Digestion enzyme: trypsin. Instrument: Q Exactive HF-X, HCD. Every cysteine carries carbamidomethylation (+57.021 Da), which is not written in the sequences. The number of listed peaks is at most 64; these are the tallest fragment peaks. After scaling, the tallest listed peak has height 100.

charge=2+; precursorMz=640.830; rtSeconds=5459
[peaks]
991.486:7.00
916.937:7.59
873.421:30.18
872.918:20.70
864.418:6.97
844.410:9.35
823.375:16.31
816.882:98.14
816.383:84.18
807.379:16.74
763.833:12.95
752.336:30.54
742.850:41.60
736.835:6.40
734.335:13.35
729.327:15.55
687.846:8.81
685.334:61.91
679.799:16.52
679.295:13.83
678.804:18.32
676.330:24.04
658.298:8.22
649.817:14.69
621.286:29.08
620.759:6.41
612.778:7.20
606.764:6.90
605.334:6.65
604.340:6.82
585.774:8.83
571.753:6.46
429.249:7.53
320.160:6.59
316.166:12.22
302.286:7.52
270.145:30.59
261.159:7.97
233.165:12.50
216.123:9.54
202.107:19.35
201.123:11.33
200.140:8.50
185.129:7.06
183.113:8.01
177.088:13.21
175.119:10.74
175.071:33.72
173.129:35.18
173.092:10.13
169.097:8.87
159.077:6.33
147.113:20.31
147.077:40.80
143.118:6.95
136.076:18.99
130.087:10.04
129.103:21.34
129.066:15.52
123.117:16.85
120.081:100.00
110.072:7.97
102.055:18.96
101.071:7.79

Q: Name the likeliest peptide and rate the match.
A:
#1 TAFAEGVPAFLAS | confident

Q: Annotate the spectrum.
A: 102.06 is imm(E), 120.08 is imm(F), 159.08 is y2-18, 173.09 is b2, 177.09 is y2, 320.16 is b3, 605.33 is y6, 676.33 is b7, 844.41 is b9, 991.49 is b10